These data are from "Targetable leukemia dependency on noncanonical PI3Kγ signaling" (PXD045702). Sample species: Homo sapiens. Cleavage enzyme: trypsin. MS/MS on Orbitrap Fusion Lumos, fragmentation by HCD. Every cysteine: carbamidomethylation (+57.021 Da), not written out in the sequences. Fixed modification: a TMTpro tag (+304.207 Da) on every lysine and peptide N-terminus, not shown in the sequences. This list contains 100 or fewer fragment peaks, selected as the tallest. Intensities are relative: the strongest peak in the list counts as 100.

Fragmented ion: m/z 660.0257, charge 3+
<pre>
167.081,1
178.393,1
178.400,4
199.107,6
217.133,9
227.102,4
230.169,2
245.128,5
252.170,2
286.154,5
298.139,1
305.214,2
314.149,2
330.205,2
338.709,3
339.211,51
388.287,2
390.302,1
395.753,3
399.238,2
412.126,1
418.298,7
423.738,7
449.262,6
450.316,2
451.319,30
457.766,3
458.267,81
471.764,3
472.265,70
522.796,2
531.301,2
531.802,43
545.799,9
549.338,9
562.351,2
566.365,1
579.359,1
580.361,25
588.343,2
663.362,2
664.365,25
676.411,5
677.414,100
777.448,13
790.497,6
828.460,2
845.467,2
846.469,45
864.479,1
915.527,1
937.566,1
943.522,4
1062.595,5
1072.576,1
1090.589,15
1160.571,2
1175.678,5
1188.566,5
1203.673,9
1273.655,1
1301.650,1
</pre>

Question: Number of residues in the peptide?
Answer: A total of 11 residues.

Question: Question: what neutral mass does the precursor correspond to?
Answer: Using (m/z − 1.00728) × 3, the mass is 1977.055 Da.

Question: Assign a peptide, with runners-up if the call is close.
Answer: LMDIS(+79.97)PFLPEK - high

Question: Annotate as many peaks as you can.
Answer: 677.414 y3, 339.211 y3²⁺, 846.469 b5-H3PO4, 451.319 y1, 580.361 y2, 664.365 b3, 1090.589 b7-H3PO4, 777.448 b4, 217.133 PF-CO internal, 1203.673 b8-H3PO4, 549.338 b2, 418.298 b1, 199.107 PE-CO internal, 790.497 y4, 245.128 PF internal, 1188.566 b7, 227.102 PE internal, 943.522 b6-H3PO4, 395.753 y4²⁺, 562.351 y2-H2O, 330.205 y3-H2O²⁺, 1160.571 a7, 305.214 tag ion, 1273.655 a8, 1301.650 b8, 412.126 S(+79.97)PF internal, 937.566 y5, 390.302 a1

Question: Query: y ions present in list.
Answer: y1, y2, y3, y4 and y5.

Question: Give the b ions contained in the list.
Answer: b1, b2, b3, b4, b7 and b8.

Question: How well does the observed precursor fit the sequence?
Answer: The m/z should be 660.0254 in theory, so the error is +0.5 ppm.

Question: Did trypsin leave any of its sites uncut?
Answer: No missed sites.